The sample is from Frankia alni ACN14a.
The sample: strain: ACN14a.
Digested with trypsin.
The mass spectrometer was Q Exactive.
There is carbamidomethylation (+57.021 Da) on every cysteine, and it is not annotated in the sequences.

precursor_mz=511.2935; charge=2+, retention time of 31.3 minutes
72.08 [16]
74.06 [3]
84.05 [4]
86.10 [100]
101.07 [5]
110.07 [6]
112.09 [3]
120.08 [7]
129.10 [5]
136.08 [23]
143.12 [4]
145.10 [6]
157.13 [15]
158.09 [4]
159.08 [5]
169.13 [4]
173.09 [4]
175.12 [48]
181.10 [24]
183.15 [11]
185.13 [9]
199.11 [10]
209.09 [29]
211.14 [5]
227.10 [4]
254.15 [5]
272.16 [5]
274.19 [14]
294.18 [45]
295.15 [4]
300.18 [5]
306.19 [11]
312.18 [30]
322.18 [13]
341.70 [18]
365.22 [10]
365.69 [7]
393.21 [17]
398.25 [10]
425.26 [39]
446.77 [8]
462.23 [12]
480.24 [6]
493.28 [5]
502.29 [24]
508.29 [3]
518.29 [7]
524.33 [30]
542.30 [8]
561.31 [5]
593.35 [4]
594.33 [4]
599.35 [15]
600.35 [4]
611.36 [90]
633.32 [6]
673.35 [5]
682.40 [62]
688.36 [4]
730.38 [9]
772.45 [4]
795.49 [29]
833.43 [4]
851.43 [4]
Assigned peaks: 72.08: imm. V | 84.05: imm. E-H2O | 86.10: imm. L/I | 110.07: imm. H | 112.09: imm. R-NH3 | 157.13: int(LA-CO) | 158.09: y1-NH3 | 159.08: int(AS) | 175.12: y1 | 183.15: int(PL-CO) | 185.13: int(LA) | 199.11: a2 | 209.09: b2-H2O | 211.14: int(PL) | 227.10: b2 | 295.15: y2-NH3 | 306.19: y5 2+ | 312.18: y2 | 322.18: b3-H2O | 341.70: y6 2+ | 393.21: b4-H2O | 398.25: y7 2+ | 425.26: y3 | 446.77: y8 2+ | 480.24: b5-H2O | 502.29: prec-H2O 2+ | 524.33: y4 | 593.35: y5-H2O | 594.33: y5-NH3 | 611.36: y5 | 682.40: y6 | 795.49: y7
Peptide: EPLASVLHR
Match probability: 99%
Modifications: none | Calculated monoisotopic mass: 1020.5716 Da | Error: +0.8 ppm | Intensity explained: 71% | Backbone bonds with an ion: 8 of 8 | Neutral mass: 1020.572 Da